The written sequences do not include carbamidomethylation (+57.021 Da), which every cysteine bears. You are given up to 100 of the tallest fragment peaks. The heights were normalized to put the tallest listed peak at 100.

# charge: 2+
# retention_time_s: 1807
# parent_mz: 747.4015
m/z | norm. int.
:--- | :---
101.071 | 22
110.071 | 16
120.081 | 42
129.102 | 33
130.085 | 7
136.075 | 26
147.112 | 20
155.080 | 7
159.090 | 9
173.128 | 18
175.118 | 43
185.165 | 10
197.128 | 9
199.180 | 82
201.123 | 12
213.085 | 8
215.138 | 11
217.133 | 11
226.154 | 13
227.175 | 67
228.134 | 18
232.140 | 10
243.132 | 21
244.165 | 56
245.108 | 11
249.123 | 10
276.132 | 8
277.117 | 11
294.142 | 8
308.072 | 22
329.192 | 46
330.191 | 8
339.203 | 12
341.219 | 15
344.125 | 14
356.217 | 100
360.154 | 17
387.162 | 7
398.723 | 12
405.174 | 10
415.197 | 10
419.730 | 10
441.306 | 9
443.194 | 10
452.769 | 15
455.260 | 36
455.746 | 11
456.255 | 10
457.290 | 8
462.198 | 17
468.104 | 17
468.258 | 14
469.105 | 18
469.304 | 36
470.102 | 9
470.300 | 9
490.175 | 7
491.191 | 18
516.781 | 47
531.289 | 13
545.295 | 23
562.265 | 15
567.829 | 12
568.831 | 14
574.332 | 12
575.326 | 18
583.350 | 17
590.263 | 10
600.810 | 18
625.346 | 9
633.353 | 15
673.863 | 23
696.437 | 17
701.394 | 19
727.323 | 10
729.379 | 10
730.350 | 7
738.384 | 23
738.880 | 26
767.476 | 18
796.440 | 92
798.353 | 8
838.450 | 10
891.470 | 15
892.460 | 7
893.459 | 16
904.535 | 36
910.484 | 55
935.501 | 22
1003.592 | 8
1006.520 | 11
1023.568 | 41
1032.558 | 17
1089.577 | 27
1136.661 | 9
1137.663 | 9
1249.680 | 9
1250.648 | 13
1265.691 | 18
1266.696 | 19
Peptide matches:
#1 FPDMVHALKPNPK 99%
Mods: none
Chemical formula: C69H108N18O17S
Calculated monoisotopic mass: 1492.7861 Da
Intensity explained: 29%
Bonds covered: 11 of 12
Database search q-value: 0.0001
Precursor neutral mass: 1492.788 Da
Peaks accounted for: H immonium 110.071 | F immonium 120.081 | y1-H2O+ 129.102 | y1-NH3+ 130.085 | y1+ 147.112 | a2+ 217.133 | y2-H2O+ 226.154 | y2+ 244.165 | PDM internal 344.125 | b3+ 360.154 | PDMV internal 443.194 | y8++ 452.769 | y4+ 455.260 | b4+ 491.191 | a5+ 562.265 | y10++ 567.829 | y5+ 583.350 | b5+ 590.263 | y11++ 625.346 | y12++ 673.863 | y6+ 696.437 | b6+ 727.323 | p-H2O++ 738.384 | p-NH3++ 738.880 | y7+ 767.476 | b7+ 798.353 | y8+ 904.535 | y9+ 1003.592 | y11+ 1249.680 | b11+ 1250.648
Further peaks fit a co-eluting peptide: LIEILNPQNKPGR, charge 2, m/z 746.44; its peaks: y1+ 175.118 | b2+ 227.175 | y2+ 232.140 | y3+ 329.192 | b3+ 356.217 | y4+ 457.290 | b4+ 469.304 | y7+ 796.440 | y8+ 910.484 | y9+ 1023.568 | y11+ 1265.691

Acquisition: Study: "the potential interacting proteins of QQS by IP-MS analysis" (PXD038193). Taxonomy: Arabidopsis thaliana. Conditions of this sample: material: anthers; time: flower stage 12-15; genotype: QQS overexpression (35S:QQS-Flag); extract: anti-FLAG immunoprecipitation. Enzymatic digestion was performed using trypsin. The peptide ions were fragmented by HCD; the mass spectrometer was LTQ.